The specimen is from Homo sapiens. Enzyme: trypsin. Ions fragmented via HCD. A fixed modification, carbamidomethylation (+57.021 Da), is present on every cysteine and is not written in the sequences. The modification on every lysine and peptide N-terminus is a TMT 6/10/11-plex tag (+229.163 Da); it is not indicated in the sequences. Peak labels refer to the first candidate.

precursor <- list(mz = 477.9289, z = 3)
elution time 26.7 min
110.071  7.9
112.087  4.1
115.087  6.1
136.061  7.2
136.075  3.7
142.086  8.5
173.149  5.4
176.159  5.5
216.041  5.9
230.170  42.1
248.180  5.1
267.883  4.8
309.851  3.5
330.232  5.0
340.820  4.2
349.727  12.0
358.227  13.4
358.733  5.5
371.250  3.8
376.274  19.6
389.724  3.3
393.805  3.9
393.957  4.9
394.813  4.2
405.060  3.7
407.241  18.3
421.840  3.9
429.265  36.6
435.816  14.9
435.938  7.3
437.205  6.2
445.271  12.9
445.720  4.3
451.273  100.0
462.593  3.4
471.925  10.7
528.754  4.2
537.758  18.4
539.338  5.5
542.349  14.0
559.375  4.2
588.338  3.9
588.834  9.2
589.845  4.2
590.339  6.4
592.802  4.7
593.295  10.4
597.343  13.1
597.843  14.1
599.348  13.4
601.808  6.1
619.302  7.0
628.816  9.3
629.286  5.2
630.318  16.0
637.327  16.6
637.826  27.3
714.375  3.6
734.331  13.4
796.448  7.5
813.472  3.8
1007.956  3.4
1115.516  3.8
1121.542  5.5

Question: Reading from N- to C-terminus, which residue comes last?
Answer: Lysine [K].

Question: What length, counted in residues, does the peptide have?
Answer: Number of residues: 7.

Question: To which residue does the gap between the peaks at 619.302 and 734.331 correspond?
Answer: A gap of 115.029 fits aspartate (D), residue mass 115.027.

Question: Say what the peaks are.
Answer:
376.274: y1 +K
619.302: y2 +Y[Phospho]
734.331: y3 +D
445.720: y4^2+ +R
358.227: b1 +Q
429.265: b2 +A
542.349: b3 +L
349.727: b4^2+ +R
813.472: b5 +D
407.241: b5^2+
528.754: b6^2+ +Y[Phospho]
437.205: y4-17^2+
796.448: b5-17
330.232: a1
445.271: precursor-98^3+
471.925: precursor-18^3+
112.087: R-17 immonium
136.075: Y immonium
216.041: Y(ph) immonium
230.170: whole tag

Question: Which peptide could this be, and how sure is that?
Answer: QALRDY[Phospho]K
Conf.: 0.99